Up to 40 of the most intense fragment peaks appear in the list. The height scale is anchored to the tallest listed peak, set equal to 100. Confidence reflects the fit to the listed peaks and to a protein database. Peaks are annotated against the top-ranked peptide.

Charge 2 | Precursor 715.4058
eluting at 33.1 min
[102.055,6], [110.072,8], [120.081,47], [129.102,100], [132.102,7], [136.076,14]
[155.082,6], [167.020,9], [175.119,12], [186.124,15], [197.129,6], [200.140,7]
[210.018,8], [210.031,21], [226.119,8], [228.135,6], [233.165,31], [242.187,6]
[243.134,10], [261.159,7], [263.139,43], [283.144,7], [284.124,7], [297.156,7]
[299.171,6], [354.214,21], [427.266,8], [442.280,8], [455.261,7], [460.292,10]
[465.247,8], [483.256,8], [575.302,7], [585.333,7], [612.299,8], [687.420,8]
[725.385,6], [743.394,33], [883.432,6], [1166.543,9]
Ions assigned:
- imm. E, 102.06
- imm. F, 120.08
- y1, 132.10
- int. PAG, 226.12
- a2, 233.17
- y2-H2O, 243.13
- b2, 261.16
- int. ANL, 299.17
- int. PAGK, 354.21
- int. LKAN, 427.27
- b4-H2O, 442.28
- b4, 460.29
- int. PAGKE, 483.26
- y5, 575.30
- b11(2+), 585.33
- int. PAGKEE, 612.30
- b6, 687.42
- y7-H2O, 725.39
- y7, 743.39
Candidate peptides: {"FLKANLPAGKEEL": 0.99}
Calculated mass: 1428.7977 Da
Error: -0.4 ppm
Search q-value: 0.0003

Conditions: Material from Macrostomum lignano was analysed. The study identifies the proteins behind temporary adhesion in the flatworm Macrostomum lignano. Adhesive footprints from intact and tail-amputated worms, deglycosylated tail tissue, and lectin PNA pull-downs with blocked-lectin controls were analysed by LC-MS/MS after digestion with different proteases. Conditions of this sample: strain: DV1. Digestion: trypsin. The spectra come from Q Exactive, and fragmentation was by HCD.